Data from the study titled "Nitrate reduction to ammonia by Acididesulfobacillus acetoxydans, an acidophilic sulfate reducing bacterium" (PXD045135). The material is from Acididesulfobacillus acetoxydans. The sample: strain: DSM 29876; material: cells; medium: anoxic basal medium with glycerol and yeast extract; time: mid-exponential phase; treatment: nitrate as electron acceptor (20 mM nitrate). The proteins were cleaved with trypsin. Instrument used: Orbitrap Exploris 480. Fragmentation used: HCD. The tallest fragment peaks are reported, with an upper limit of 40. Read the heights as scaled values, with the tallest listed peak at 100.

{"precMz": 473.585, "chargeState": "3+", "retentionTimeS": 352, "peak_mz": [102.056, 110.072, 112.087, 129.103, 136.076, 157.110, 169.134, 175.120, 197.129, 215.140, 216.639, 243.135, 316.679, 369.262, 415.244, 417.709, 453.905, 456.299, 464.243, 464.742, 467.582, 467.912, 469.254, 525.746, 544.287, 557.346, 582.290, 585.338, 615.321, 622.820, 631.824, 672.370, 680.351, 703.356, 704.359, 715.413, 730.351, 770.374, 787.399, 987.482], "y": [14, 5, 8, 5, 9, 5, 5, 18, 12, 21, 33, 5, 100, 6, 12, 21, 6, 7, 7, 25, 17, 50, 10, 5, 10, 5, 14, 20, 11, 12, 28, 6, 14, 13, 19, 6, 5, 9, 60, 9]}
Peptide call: RVLSESDAETRR 0.99
Chemical formula: C56H99N21O22; Calculated mass: 1417.7274 Da; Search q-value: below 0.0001; Protein match: Universal stress protein (DEACI_0468, A0A8S0W6G9); Protein positions: 93-104; Observed mass: 1417.733 Da
Peak assignments:
175.120 → y1+
216.639 → y3++
316.679 → y5++
417.709 → y7++
525.746 → y9++
582.290 → y10++
631.824 → y11++
369.262 → b3+
456.299 → b4+
585.338 → b5+
672.370 → b6+
787.399 → b7+
987.482 → b9+
622.820 → b11++
157.110 → y1-H2O+
415.244 → y3-NH3+
544.287 → y4-NH3+
615.321 → y5-NH3+
730.351 → y6-NH3+
770.374 → b7-NH3+
557.346 → a5+
467.582 → precursor-H2O+++
467.912 → precursor-NH3+++
102.056 → imm(E)
112.087 → imm(R-NH3)